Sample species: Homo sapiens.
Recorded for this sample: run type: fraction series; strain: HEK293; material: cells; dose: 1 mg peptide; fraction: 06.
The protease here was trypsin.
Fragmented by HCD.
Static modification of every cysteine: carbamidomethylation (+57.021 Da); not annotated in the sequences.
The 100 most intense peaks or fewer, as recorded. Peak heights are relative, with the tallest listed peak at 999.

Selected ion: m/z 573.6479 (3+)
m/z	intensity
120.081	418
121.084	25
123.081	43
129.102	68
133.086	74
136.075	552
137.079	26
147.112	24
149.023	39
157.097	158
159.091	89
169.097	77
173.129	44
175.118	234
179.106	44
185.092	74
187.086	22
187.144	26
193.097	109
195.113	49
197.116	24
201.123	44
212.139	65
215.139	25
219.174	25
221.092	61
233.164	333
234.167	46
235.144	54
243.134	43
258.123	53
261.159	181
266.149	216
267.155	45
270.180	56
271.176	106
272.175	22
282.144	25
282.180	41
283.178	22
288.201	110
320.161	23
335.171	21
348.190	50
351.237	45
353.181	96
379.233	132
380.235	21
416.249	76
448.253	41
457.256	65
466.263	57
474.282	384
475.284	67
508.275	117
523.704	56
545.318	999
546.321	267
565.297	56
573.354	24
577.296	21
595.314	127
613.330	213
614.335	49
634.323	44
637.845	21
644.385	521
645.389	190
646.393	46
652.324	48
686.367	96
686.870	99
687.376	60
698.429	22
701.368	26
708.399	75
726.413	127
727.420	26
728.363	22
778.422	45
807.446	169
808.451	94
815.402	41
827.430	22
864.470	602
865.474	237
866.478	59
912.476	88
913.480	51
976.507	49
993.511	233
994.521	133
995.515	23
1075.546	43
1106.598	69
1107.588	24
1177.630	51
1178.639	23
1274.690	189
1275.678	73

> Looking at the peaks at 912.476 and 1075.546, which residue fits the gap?
A gap of 163.070 fits tyrosine (Y), residue mass 163.063.

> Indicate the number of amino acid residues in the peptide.
It has 15 residues.

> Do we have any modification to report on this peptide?
Yes. Reportable: deamidation on Q8.

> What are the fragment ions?
175.118: y1 +R | 288.201: y2 +L | 474.282: y3 +W | 545.318: y4 +A | 644.385: y5 +V | 807.446: y6 +Y | 864.470: y7 +G | 993.511: y8 +Q[Deamidated] | 1106.598: y9 +L | 1177.630: y10 +A | 1274.690: y11 +P | 637.845: y11^2+ | 686.367: y12^2+ +P | 261.159: b2 +FL | 348.190: b3 +S | 613.330: b6 +PPA | 726.413: b7 +L | 912.476: b9 +Q[Deamidated]G | 1075.546: b10 +Y | 271.176: y2-NH3 | 457.256: y3-NH3 | 595.314: b6-H2O | 708.399: b7-H2O | 233.164: a2 | 157.097: internal SP-CO | 169.097: internal PA | 173.129: internal LS-CO | 185.092: internal SP | 193.097: internal GY-CO | 195.113: internal PP | 201.123: internal LS | 215.139: internal LQ[Deamidated]-CO | 221.092: internal GY | 243.134: internal LQ[Deamidated] | 258.123: internal AW | 266.149: internal PPA | 282.144: internal SPP | 282.180: internal PAL | 320.161: internal GYV | 353.181: internal SPPA | 379.233: internal PPAL | 508.275: internal PPALQ[Deamidated] | 565.297: internal PPALQ[Deamidated]G | 120.081: F immonium | 136.075: Y immonium | 159.091: W immonium | 121.084: F immonium iso1 | 137.079: Y immonium iso1 | 234.167: a2 iso1 | 267.155: internal PPA iso1 | 380.235: internal PPAL iso1 | 475.284: y3 iso1 | 546.321: y4 iso1 | 614.335: b6 iso1 | 645.389: y5 iso1 | 646.393: y5 iso2 | 686.870: y12^2+ iso1 | 687.376: y12^2+ iso2 | 727.420: b7 iso1 | 808.451: y6 iso1 | 865.474: y7 iso1 | 866.478: y7 iso2 | 913.480: b9 iso1 | 994.521: y8 iso1 | 995.515: y8 iso2 | 1178.639: y10 iso1

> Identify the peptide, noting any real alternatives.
{"FLSPPALQ[Deamidated]GYVAWLR": "firm"}

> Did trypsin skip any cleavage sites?
No.

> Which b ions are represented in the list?
b2, b3, b6, b7, b9 and b10.

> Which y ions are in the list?
y1, y2, y3, y4, y5, y6, y7, y8, y9, y10, y11 and y12.